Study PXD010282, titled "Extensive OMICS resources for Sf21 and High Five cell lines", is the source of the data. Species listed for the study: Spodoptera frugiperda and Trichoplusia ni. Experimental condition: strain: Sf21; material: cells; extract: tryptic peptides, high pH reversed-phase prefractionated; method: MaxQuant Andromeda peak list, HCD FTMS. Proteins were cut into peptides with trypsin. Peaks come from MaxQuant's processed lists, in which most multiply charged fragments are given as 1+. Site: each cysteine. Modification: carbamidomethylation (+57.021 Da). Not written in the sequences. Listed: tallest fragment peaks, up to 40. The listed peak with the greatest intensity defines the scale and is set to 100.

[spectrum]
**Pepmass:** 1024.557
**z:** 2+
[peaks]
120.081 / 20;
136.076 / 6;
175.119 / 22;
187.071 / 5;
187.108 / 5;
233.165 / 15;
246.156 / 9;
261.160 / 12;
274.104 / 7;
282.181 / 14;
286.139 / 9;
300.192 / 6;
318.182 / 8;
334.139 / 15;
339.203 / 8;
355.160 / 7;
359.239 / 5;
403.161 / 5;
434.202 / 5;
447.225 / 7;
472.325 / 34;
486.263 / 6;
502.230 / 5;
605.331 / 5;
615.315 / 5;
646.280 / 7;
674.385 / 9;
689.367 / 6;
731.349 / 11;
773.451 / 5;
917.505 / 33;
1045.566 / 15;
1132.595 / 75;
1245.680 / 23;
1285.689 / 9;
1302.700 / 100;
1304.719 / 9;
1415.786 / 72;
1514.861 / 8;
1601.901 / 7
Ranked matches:
1) LFGESVLGLSQGSVSDLLAR [very strong]
Molecular formula: C90H150N24O30 | Theoretical neutral mass: 2047.0950 Da | Intensity explained: 84% | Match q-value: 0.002 | Order not shown by the fragments: L1-F2, G12-S13, S15-D16
Ion assignments:
ion	m/z
immonium F	120.08
y(1)	175.12
internal GE	187.07
internal SV	187.11
a(2)	233.17
y(2)	246.16
b(2)	261.16
internal GES	274.10
internal SVL-H2O	282.18
internal SVL	300.19
b(3)	318.18
internal FGE	334.14
y(3)	359.24
b(4)	447.23
y(4)	472.33
b(6)-H2O	615.32
y(6)	674.39
y(7)	773.45
y(9)	917.51
y(10)	1045.57
y(11)	1132.60
y(12)	1245.68
y(13)	1302.70
y(14)	1415.79
y(15)	1514.86
y(16)	1601.90